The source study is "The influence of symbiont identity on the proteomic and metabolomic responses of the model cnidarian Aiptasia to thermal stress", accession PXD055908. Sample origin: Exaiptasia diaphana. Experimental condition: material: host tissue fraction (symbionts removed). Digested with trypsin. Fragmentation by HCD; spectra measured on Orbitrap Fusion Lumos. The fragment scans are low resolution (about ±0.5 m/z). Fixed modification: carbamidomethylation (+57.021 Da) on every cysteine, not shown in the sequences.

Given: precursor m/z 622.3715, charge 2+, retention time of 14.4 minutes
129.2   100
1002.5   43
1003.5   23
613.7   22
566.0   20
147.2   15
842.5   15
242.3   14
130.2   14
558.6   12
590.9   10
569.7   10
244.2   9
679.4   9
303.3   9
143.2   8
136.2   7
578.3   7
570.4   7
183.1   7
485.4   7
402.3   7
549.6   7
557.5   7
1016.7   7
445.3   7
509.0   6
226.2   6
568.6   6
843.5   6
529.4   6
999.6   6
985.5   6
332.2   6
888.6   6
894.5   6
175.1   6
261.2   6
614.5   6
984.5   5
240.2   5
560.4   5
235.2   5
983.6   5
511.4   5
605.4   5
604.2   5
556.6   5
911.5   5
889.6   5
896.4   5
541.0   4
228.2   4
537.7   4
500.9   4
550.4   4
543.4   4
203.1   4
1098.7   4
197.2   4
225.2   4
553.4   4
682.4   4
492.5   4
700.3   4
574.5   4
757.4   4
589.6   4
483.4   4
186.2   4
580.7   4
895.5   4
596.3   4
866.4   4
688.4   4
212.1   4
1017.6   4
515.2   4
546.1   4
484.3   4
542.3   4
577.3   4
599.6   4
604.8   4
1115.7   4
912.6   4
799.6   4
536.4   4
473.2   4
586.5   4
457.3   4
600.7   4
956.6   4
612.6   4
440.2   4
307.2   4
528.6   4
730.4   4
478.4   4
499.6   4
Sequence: KVQSLKDIANK
Posterior probability: 0.99
Explained intensity: 31%
Bond coverage: 9 of 10
Order taken from the database: S4-L5
Peaks accounted for: 129.2 y1-H2O, 147.2 y1, 228.2 b2, 244.2 y2-NH3, 261.2 y2, 332.2 y3, 445.3 y4, 558.6 y10^2, 560.4 y5, 613.7 prec-H2O^2, 688.4 y6, 799.6 b7, 888.6 y8, 894.5 b8-H2O, 983.6 b9, 1016.7 y9, 1017.6 y9 iso1, 1115.7 y10